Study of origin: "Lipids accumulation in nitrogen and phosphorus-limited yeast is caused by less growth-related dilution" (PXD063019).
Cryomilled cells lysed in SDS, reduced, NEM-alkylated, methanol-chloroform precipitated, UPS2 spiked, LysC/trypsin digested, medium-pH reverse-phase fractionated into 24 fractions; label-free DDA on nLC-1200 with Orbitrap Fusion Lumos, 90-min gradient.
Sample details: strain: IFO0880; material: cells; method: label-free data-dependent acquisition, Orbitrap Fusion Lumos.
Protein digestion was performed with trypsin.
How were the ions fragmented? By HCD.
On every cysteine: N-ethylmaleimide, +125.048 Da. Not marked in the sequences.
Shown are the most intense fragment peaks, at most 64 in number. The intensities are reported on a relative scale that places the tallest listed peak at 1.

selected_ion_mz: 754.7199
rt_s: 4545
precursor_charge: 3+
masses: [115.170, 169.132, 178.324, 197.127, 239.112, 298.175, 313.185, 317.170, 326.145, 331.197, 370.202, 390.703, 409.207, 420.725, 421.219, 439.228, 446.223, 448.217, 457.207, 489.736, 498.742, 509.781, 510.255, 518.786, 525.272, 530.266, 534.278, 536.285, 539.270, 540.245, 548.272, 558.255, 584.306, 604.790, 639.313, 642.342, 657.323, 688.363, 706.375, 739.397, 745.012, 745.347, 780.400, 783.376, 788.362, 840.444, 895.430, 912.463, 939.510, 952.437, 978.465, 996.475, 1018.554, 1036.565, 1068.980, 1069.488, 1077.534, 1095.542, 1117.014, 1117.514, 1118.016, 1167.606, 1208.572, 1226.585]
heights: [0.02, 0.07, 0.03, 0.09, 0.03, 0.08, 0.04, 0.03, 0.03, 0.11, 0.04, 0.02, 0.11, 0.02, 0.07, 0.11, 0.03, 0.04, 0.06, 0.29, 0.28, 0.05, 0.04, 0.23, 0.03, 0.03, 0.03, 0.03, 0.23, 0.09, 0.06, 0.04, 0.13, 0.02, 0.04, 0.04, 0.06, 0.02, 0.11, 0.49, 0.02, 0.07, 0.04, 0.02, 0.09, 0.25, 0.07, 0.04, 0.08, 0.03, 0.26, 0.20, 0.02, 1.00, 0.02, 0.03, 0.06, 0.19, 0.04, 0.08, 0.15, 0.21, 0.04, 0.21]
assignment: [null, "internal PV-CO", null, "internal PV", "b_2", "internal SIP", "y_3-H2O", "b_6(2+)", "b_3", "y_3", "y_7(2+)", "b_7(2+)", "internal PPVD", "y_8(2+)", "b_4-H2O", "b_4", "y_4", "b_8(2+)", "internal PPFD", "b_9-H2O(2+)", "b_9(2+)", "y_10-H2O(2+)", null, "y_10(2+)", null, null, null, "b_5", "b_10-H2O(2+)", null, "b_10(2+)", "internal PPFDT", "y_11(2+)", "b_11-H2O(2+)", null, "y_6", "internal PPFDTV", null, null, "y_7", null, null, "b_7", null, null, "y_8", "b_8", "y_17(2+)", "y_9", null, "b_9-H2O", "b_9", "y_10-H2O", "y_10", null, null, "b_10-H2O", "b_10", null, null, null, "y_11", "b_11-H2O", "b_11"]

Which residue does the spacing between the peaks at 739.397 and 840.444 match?
The match is threonine (T): gap 101.047, residue mass 101.048.

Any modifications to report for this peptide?
No.

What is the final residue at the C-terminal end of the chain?
Lysine (K).

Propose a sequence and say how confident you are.
* THSIPPFDTVMPVTPPVDPSK (99%)

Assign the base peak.
That's y_10 at m/z 1036.565, in other words the last 10 residues (PVTPPVDPSK), charge 1+.

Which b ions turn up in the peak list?
b2, b3, b4, b5, b6, b7, b8, b9, b10 and b11.

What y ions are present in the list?
y3, y4, y6, y7, y8, y9, y10, y11 and y17.